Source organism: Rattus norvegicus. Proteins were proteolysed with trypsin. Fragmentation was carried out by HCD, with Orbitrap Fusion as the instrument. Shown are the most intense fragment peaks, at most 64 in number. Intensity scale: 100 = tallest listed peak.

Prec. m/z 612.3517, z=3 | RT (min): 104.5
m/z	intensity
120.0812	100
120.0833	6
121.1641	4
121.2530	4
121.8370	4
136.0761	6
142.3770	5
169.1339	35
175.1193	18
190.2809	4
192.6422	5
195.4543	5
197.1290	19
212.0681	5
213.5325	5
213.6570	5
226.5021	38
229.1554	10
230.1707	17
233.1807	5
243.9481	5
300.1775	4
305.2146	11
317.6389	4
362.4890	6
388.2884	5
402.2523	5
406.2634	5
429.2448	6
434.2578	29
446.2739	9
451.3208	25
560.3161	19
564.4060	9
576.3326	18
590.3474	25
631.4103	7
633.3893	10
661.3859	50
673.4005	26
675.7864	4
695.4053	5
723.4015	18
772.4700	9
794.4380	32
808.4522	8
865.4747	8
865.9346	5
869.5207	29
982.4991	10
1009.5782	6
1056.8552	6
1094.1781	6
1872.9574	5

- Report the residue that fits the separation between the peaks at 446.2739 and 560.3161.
  Here the gap is 114.0422, a match for asparagine (N) with its residue mass of 114.0429.

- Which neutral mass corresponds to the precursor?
  1834.033 Da, the result of (m/z minus 1.00728) times 3.

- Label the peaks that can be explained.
  175.1193	y1
446.2739	y4
560.3161	y5
673.4005	y6
772.4700	y7
869.5207	y8
434.2578	b1
590.3474	b3
661.3859	b4
808.4522	b5
865.4747	b6
429.2448	y4-NH3
1009.5782	y10-H2O
406.2634	a1
633.3893	a4
169.1339	int. PV-CO
197.1290	int. PV
120.0812	immonium F
305.2146	cleaved tag

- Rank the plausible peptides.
  [+304.2071]-EVGAFGTPVINLGTR
Confidence: very high, 99%

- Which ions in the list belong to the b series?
  b1, b3, b4, b5 and b6.

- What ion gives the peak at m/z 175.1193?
  mz=175.1193; ion=y1; description=the last residue (R), charge 1+

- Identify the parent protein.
  Bifunctional UDP-N-acetylglucosamine 2-epimerase/N-acetylmannosamine kinase (Gne, O35826), residues 307 to 321.